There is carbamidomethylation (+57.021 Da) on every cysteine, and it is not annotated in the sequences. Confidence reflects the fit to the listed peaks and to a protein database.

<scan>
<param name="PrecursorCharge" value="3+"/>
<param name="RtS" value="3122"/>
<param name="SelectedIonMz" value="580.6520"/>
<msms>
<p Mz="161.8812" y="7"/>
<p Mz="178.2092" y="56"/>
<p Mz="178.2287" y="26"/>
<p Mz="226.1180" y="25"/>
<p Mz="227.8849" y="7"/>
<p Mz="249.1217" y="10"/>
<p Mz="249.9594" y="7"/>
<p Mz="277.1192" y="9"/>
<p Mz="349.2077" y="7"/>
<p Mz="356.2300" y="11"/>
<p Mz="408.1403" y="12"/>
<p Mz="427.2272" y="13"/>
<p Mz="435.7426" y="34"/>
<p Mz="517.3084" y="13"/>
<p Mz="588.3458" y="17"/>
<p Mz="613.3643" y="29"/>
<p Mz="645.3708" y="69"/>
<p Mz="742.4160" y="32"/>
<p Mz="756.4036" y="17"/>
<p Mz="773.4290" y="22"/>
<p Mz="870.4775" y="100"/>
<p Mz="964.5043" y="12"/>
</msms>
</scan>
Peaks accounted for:
* 517.3084 = y4
* 588.3458 = y5
* 645.3708 = y6
* 773.4290 = y7
* 356.2300 = b2
* 613.3643 = b5
* 742.4160 = b6
* 870.4775 = b7
* 435.7426 = b7++
* 756.4036 = y7-NH3
* 427.2272 = b7-NH3++
* 226.1180 = internal QP
Suggested sequence: K[+114.0429]LSGLEQPQGALQTR, 0.99
Chemical formula: C73H126N24O25; Calculated mass: 1738.9326 Da; Matched intensity: 72%; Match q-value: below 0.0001; Precursor neutral mass: 1738.934 Da; Stretches of unproven order: K1-L2, S3-L5, L12-R15

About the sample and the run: The sample was prepared from Homo sapiens. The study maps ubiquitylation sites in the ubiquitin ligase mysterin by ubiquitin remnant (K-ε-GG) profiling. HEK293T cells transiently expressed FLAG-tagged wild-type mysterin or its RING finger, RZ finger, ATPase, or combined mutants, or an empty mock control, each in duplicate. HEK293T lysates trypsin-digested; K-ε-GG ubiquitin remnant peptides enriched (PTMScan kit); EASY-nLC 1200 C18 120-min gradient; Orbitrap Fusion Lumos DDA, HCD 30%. Conditions of this sample: strain: HEK293T; material: cells; genotype: mysterin RING finger and RZ finger mutant (H4014N/H4509A) overexpression; extract: K-ε-GG ubiquitin remnant peptide enrichment. Peptides were generated by digestion with trypsin. Fragment spectra were generated by HCD and measured on Orbitrap Fusion Lumos.